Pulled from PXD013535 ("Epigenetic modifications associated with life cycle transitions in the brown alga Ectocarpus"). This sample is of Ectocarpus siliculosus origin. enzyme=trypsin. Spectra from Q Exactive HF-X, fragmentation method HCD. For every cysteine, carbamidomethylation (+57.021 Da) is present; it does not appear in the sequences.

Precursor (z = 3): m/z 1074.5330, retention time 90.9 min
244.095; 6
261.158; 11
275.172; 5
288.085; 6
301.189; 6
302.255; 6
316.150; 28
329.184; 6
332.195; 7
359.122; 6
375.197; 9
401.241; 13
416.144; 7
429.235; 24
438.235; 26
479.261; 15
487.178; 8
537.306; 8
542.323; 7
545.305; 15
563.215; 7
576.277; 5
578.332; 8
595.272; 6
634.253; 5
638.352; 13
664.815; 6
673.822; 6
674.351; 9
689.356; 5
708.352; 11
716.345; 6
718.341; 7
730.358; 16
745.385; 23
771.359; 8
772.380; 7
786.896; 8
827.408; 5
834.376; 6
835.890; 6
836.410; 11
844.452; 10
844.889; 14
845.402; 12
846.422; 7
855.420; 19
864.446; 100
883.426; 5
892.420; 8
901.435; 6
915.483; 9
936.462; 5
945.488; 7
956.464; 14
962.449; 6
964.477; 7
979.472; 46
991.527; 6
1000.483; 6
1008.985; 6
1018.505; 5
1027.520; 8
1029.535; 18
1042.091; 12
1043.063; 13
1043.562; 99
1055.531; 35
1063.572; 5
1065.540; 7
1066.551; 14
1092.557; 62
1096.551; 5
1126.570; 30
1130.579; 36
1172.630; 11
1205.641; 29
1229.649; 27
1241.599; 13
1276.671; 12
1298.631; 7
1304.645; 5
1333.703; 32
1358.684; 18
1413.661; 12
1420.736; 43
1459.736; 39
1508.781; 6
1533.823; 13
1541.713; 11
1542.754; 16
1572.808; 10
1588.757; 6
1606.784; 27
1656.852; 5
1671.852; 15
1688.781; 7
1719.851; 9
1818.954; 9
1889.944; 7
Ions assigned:
| m/z | ion |
|---|---|
| 275.172 | y_2 +QK |
| 438.235 | y_3 +Y |
| 537.306 | y_4 +V |
| 638.352 | y_5 +T |
| 864.446 | y_7 +PE |
| 979.472 | y_8 +D |
| 1092.557 | y_9 +L |
| 1205.641 | y_10 +I |
| 1276.671 | y_11 +A |
| 1333.703 | y_12 +G |
| 1420.736 | y_13 +S |
| 1533.823 | y_14 +L |
| 595.272 | b_4 |
| 708.352 | b_5 +L |
| 855.420 | b_6 +F |
| 956.464 | b_7 +T |
| 1055.531 | b_8 +V |
| 1126.570 | b_9 +A |
| 1241.599 | b_10 +N[Deamidated] |
| 1298.631 | b_11 +G |
| 1413.661 | b_12 +D |
| 1541.713 | b_13 +Q |
| 771.359 | b_13^2+ |
| 1688.781 | b_14 +F |
| 844.889 | b_14^2+ |
| 901.435 | b_15^2+ +L |
| 1008.985 | b_18^2+ +SGA |
| 375.197 | y_6-H2O^2+ |
| 962.449 | y_8-NH3 |
| 835.890 | b_14-H2O^2+ |
| 892.420 | b_15-H2O^2+ |
| 1000.483 | b_18-NH3^2+ |
| 244.095 | int(DQ) |
| 261.158 | int(LF) |
| 288.085 | int(N[Deamidated]GD) |
| 329.184 | int(LSGA) |
| 359.122 | int(AN[Deamidated]GD) |
| 416.144 | int(N[Deamidated]GDQ) |
| 718.341 | int(PETVYQ) |
Peptide candidates: {"YRQM[Oxidation]LFTVAN[Deamidated]GDQFLSGAILDPETVYQK": 0.99}
Modifications: oxidation on M4 and deamidation on N10
Chemical formula: C145H221N35O46S
Calculated mass: 3220.5751 Da
Error: +0.7 ppm
Explained intensity: 47%
Bond coverage: 22 of 27
Protein: fructose-bisphosphate aldolase (FBA1, D7FPZ7)
Protein positions: 114-141
Organism: Ectocarpus siliculosus
Measured neutral mass: 3220.577 Da
Order taken from the database: Y1-M4, P22-E23, Q27-K28